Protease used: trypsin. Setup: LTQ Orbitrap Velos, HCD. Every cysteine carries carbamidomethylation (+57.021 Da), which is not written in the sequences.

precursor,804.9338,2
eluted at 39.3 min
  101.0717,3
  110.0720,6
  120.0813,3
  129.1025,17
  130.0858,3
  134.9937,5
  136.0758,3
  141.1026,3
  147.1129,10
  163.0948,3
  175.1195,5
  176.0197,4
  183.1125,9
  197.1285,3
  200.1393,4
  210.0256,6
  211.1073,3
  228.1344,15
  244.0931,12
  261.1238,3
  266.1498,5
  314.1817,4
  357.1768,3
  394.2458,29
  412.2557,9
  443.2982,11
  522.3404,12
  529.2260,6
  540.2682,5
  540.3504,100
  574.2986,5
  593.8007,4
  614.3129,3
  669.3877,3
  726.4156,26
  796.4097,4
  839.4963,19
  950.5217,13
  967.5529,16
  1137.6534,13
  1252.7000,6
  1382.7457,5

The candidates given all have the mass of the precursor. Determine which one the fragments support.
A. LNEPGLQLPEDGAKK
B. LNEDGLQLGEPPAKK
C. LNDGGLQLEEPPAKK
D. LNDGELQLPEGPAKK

B. Matching b and y ions: 4 for A, 12 for B, 5 for C and 7 for D.

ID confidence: secure
Labelled peaks:
imm(Q): 101.0717
y1-H2O: 129.1025
y1-NH3: 130.0858
y1: 147.1129
a2: 200.1393
b2-NH3: 211.1073
b2: 228.1344
internal NE: 244.0931
internal PPA: 266.1498
b3: 357.1768
internal PPAK: 394.2458
internal GLQL: 412.2557
y4: 443.2982
b5: 529.2260
y5: 540.3504
y6: 669.3877
y7: 726.4156
y8: 839.4963
y9-NH3: 950.5217
y9: 967.5529
y11: 1137.6534
y12: 1252.7000